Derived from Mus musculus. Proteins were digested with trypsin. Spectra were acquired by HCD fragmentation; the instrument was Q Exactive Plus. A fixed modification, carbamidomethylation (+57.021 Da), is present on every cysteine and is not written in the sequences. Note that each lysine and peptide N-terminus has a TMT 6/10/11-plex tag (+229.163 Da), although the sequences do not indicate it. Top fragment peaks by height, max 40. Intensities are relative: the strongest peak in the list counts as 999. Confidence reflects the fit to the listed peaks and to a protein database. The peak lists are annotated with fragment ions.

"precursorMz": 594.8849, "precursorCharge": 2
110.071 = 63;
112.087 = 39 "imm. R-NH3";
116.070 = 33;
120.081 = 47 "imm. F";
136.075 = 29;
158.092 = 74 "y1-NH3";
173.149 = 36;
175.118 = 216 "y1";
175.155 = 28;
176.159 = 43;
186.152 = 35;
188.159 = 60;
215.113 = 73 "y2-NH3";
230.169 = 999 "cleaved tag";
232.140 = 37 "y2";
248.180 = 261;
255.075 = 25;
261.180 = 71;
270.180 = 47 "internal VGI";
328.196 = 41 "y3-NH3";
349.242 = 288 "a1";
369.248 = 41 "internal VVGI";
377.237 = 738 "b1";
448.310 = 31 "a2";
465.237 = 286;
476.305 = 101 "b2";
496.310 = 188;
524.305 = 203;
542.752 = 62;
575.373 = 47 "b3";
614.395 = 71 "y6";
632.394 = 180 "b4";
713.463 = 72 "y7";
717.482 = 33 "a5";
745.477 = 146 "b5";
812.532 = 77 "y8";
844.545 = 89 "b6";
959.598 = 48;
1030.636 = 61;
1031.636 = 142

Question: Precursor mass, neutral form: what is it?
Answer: The value is 1187.755 Da, the product of (m/z − 1.00728) and 2.

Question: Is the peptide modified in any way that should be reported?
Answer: No, there is none to report.

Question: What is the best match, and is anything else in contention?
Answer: FVVGIVIGR
Posterior probability: 0.99

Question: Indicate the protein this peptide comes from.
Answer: Far upstream element (FUSE) binding protein 3 (Fubp3, Q3TIX6), residues 263 to 271.